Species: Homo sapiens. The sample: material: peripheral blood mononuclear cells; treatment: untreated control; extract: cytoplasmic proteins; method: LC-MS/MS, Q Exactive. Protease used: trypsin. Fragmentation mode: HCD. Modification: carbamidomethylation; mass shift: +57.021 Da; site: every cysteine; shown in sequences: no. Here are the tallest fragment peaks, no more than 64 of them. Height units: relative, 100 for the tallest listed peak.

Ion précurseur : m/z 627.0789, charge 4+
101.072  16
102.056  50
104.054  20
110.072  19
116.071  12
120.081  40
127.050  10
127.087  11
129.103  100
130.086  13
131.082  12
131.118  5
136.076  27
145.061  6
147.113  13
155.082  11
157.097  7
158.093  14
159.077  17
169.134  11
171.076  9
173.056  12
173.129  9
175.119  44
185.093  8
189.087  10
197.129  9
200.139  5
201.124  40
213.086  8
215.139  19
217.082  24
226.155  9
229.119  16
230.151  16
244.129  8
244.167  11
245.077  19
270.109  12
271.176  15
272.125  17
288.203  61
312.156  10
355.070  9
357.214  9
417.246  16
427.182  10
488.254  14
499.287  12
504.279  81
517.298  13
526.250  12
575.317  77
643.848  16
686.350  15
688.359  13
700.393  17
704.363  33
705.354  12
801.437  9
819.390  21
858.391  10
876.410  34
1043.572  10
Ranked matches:
* STTKVGNIEIKDLMVGDEASELR	0.99
Mods: none; Mass error: +2.9 ppm; Source protein: Actin-related protein 2 (ACTR2, P61160); Location: 43-65; Taxon: Homo sapiens; Observed mass: 2504.286 Da
Ions assigned:
101.072  16 "unassigned"
102.056  50 "imm E"
104.054  20 "imm M"
110.072  19 "unassigned"
116.071  12 "unassigned"
120.081  40 "unassigned"
127.050  10 "unassigned"
127.087  11 "unassigned"
129.103  100 "internal VG-28"
130.086  13 "unassigned"
131.082  12 "internal AS-28"
131.118  5 "unassigned"
136.076  27 "unassigned"
145.061  6 "internal GD-28"
147.113  13 "unassigned"
155.082  11 "unassigned"
157.097  7 "internal VG"
158.093  14 "y1-17"
159.077  17 "internal AS"
169.134  11 "unassigned"
171.076  9 "b2-18"
173.056  12 "internal GD"
173.129  9 "unassigned"
175.119  44 "y1"
185.093  8 "unassigned"
189.087  10 "b2"
197.129  9 "unassigned"
200.139  5 "unassigned"
201.124  40 "internal DL-28"
213.086  8 "unassigned"
215.139  19 "unassigned"
217.082  24 "internal SE"
226.155  9 "unassigned"
229.119  16 "internal DL"
230.151  16 "internal TK"
244.129  8 "y4-17(2+)"
244.167  11 "unassigned"
245.077  19 "internal DE"
270.109  12 "unassigned"
271.176  15 "y2-17"
272.125  17 "b3-18"
288.203  61 "y2"
312.156  10 "unassigned"
355.070  9 "unassigned"
357.214  9 "internal IKD"
417.246  16 "y3"
427.182  10 "unassigned"
488.254  14 "internal KDLM"
499.287  12 "b5-18"
504.279  81 "y4"
517.298  13 "b5"
526.250  12 "unassigned"
575.317  77 "y5"
643.848  16 "b12(2+)"
686.350  15 "y6-18"
688.359  13 "b7"
700.393  17 "b13(2+)"
704.363  33 "y6"
705.354  12 "unassigned"
801.437  9 "b8"
819.390  21 "y7"
858.391  10 "y8-18"
876.410  34 "y8"
1043.572  10 "b10"